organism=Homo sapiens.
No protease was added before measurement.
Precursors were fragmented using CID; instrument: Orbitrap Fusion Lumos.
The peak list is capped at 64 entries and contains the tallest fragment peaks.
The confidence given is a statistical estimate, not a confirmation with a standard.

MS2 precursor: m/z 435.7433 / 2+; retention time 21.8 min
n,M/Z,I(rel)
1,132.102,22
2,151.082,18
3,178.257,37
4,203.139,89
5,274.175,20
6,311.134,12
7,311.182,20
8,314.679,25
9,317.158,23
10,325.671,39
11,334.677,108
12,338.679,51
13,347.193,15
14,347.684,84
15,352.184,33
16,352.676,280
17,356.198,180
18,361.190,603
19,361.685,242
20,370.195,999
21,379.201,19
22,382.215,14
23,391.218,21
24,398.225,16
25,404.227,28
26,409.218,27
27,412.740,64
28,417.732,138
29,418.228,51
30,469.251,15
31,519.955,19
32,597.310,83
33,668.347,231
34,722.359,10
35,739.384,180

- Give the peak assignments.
  y1: 132.102
y2: 203.139
y3: 274.175
b3: 311.182
b7-18^2: 325.671
b7^2: 334.677
b8-18^2: 361.190
b8-17^2: 361.685
b8^2: 370.195
y8-18^2: 398.225
b5: 469.251
b6: 597.310
b7: 668.347
b8-17: 722.359
b8: 739.384

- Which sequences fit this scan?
  GPRGTQAAL - almost certain, 99%

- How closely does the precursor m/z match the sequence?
  Calc. m/z 435.7432, error +0.2 ppm.